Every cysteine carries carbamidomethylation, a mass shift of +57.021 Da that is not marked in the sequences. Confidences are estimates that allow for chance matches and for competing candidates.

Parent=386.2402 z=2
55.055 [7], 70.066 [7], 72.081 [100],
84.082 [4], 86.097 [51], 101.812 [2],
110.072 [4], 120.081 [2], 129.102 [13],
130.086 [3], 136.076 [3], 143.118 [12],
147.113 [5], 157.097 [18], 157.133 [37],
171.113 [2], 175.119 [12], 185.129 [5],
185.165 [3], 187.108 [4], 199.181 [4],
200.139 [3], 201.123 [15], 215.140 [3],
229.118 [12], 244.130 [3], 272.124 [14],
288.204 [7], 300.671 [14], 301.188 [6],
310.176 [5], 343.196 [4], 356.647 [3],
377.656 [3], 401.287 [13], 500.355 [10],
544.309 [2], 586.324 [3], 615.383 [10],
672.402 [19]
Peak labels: y(1)+ +R (175.119) | y(2)+ +L (288.204) | y(3)+ +I (401.287) | y(4)+ +V (500.355) | y(5)+ +D (615.383) | y(6)+ +G (672.402) | b(2)+ +VG (157.097) | b(3)+ +D (272.124) | a(2)+ (129.102) | a(3)+ (244.130) | imm. V (72.081) | imm. L/I (86.097)
Shortlist:
* VGDVILR (prob. 0.99)
Mods: none; Molecular formula: C34H62N10O10; Theoretical neutral mass: 770.4650 Da; Matched intensity: 60%; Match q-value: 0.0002

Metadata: The sample was taken from Psylliodes chrysocephalus. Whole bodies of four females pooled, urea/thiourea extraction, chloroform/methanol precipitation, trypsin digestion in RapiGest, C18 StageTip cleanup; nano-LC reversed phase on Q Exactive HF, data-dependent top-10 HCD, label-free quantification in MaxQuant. Sample conditions: material: whole body, adult females (pool of 4). enzyme=trypsin. Fragmentation technique: HCD.